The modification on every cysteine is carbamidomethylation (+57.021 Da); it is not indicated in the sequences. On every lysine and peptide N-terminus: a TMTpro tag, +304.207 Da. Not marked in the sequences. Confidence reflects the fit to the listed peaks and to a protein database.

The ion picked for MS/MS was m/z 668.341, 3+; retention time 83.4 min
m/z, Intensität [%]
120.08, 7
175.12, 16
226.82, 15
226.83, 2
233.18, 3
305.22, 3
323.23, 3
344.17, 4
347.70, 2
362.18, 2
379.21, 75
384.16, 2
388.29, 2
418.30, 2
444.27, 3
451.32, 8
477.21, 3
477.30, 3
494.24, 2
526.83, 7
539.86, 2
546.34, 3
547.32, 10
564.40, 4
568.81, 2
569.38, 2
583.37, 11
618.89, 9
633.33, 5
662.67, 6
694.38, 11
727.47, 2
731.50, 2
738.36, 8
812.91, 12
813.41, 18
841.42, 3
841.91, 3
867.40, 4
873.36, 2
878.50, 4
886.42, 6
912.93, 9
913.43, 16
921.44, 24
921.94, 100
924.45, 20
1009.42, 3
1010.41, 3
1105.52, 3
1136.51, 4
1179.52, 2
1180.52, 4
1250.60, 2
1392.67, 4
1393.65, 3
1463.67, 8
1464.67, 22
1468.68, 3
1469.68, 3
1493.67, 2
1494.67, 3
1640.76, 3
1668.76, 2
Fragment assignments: none made
What it could be: not identified
Observed mass: 2002.001 Da

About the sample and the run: Digestion was done with trypsin. Instrument used: Orbitrap Fusion Lumos.